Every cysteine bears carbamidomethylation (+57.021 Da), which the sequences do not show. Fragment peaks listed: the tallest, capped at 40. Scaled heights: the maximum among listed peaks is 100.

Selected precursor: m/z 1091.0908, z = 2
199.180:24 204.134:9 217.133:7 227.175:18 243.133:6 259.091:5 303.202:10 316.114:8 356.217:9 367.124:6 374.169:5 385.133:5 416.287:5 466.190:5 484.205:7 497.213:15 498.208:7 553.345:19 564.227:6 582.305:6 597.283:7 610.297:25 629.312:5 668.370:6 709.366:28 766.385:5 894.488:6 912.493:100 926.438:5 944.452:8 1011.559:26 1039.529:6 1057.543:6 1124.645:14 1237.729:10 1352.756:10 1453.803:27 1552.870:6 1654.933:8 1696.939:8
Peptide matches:
  LIEEGSVTDLLVPFDHIVGK: secure
Mods: none; Calculated monoisotopic mass: 2180.1729 Da; Mass error: -2.7 ppm; Protein: DNA-directed RNA polymerase subunit beta (rpoB, Q5LMQ5); Residues whose order the peaks leave open: G5-S6, P13-F14, G19-K20
Peak annotations: a2+ (199.180) | y2+ (204.134) | b2+ (227.175) | int(IE) (243.133) | int(EE) (259.091) | y3+ (303.202) | int(EEG) (316.114) | b3+ (356.217) | y4+ (416.287) | int(PFDH) (497.213) | y5+ (553.345) | int(PFDHI) (610.297) | b6+ (629.312) | y6+ (668.370) | int(PFDHIV) (709.366) | y8-H2O+ (894.488) | y8+ (912.493) | b9-H2O+ (926.438) | b9+ (944.452) | y9+ (1011.559) | b10-H2O+ (1039.529) | b10+ (1057.543) | y10+ (1124.645) | y11+ (1237.729) | y12+ (1352.756) | y13+ (1453.803) | y14+ (1552.870) | y16+ (1696.939)

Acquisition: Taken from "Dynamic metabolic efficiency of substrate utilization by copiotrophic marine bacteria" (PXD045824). The study's record names Alteromonas macleodii and Ruegeria pomeroyi DSS-3. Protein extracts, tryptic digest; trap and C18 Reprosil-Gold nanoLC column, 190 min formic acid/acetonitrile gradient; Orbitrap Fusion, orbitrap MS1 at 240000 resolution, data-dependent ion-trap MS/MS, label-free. The sample: strain: DSS-3; material: cells; medium: glucose + acetate. Proteolysis: trypsin. The experiment used Orbitrap Fusion as its mass spectrometer.